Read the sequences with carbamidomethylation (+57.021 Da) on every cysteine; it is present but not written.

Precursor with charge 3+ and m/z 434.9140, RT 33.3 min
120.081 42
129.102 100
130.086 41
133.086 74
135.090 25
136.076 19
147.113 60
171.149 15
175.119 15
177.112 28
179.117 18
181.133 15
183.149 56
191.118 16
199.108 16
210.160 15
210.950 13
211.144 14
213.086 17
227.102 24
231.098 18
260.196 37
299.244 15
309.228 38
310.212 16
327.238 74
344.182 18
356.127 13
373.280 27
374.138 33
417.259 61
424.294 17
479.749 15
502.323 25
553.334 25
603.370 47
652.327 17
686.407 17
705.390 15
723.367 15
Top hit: KVVPEM[+15.9949]TEILK
Match confidence: confident
Modifications: oxidation on M6
Source protein: Electron transfer flavoprotein subunit alpha, mitochondrial (ETFA, P13804)
Protein positions: 321-331
Taxon: Homo sapiens
Residues whose order the peaks leave open: K1-V3
Explained peaks: [(129.10, "y_1-H2O"), (130.09, "y_1-NH3"), (147.11, "y_1"), (199.11, "PE-CO internal"), (210.16, "b_2-H2O"), (211.14, "b_2-NH3"), (213.09, "TE-H2O internal"), (227.10, "PE internal"), (231.10, "TE internal"), (260.20, "y_2"), (299.24, "a_3"), (309.23, "b_3-H2O"), (310.21, "b_3-NH3"), (327.24, "b_3"), (344.18, "TEI internal"), (356.13, "PEM[+15.9949]-H2O internal"), (373.28, "y_3"), (374.14, "PEM[+15.9949] internal"), (424.29, "b_4"), (479.75, "y_8-H2O^2"), (502.32, "y_4"), (553.33, "b_5"), (603.37, "y_5"), (686.41, "y_6-CH4SO")]

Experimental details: Origin (species): Homo sapiens. Fragmentation mode: HCD.